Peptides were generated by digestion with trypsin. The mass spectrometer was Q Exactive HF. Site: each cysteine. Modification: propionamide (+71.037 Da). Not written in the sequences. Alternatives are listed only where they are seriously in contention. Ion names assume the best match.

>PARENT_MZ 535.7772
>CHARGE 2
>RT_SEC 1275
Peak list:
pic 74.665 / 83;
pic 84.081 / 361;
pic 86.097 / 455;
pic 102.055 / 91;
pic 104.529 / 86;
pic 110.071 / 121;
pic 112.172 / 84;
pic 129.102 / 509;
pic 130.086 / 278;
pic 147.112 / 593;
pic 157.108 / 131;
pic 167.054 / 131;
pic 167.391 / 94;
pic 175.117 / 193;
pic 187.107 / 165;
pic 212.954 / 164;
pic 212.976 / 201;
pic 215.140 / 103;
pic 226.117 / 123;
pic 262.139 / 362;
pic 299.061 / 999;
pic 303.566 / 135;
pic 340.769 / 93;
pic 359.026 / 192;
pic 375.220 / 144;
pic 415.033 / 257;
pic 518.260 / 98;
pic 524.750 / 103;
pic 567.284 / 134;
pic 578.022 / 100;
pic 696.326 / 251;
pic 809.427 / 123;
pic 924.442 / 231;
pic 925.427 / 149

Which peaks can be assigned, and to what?
y1 +K 147.11, y2 +D 262.14, y3 +L 375.22, b5 567.28, b6 +E 696.33, b8 +LD 924.44, y1-H2O 129.10, y1-NH3 130.09, Imm-K-NH3 84.08, Imm-L/I 86.10, Imm-E 102.06

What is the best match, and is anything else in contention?
  RPSPEELDK | 99%

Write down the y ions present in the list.
y1, y2 and y3.

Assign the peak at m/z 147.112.
The peak at m/z 147.112 is y1: the last residue (K), charge 1+.

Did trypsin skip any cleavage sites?
Missed sites: 0.